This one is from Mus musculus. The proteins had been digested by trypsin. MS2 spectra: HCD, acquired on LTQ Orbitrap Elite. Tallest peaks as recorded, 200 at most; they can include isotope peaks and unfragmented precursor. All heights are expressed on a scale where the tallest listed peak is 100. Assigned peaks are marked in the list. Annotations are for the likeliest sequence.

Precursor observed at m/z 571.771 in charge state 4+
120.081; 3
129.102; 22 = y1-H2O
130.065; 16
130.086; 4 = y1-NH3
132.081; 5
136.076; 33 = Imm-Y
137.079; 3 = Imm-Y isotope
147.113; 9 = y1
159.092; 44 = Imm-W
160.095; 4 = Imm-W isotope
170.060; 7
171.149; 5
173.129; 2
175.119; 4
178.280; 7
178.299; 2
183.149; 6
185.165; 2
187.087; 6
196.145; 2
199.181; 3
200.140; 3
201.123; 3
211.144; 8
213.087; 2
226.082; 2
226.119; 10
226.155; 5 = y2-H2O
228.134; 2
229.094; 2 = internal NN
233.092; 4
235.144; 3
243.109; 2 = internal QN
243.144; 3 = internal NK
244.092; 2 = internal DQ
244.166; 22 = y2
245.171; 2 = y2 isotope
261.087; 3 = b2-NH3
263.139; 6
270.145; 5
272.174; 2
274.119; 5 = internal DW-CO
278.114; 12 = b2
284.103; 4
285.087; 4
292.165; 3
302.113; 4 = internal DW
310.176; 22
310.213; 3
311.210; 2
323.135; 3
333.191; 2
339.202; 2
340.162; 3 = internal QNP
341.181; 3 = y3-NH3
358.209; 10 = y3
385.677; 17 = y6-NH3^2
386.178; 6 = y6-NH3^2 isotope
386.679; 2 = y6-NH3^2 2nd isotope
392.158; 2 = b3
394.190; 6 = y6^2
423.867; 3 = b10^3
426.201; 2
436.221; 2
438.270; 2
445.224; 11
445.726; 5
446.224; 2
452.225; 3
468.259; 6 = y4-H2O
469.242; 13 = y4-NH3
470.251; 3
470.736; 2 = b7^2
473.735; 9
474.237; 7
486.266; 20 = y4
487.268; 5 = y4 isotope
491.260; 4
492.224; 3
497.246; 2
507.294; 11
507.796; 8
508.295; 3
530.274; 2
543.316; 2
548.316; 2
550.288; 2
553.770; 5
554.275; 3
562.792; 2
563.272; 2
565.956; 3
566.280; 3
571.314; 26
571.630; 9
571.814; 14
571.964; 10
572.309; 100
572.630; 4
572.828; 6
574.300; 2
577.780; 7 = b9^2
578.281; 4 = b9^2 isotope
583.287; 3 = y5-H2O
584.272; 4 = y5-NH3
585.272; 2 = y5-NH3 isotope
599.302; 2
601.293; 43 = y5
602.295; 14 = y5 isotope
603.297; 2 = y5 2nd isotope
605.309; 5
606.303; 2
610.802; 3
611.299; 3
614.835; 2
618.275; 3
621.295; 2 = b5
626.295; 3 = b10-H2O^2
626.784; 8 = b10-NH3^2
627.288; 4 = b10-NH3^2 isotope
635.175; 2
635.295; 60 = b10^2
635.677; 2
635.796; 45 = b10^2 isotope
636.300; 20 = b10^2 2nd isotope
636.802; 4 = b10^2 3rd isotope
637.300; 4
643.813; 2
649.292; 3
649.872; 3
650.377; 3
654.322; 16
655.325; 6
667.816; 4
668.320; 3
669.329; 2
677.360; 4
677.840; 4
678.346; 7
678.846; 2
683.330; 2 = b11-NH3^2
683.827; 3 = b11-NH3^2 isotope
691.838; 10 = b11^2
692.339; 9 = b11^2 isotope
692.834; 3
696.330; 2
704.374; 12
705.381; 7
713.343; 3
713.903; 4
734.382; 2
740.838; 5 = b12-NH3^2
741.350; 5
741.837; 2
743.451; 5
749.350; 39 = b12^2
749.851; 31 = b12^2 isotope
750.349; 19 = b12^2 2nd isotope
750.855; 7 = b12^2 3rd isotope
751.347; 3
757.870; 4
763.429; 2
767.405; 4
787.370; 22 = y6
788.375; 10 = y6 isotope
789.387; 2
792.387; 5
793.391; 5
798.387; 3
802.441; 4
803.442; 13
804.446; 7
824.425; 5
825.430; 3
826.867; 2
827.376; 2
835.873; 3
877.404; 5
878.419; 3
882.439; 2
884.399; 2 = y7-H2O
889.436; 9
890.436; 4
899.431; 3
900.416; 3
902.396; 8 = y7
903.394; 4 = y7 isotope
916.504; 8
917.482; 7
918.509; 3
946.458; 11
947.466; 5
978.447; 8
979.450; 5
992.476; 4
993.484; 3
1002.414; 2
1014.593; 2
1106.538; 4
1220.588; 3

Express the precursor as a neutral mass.
2283.055 Da = 4 × (m/z − 1.00728).

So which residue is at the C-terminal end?
Lysine, i.e. K.

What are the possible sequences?
YNNKTYRVDDIDWDQNPK [99%]
Probable co-eluting peptide: GAPLVVIC[Carbamidomethyl]QGK, charge 2, m/z 571.32; its peaks: b3 226.12, b4 339.20, b5 438.27, y4 492.22, y5 605.31, y6 704.37, y7 803.44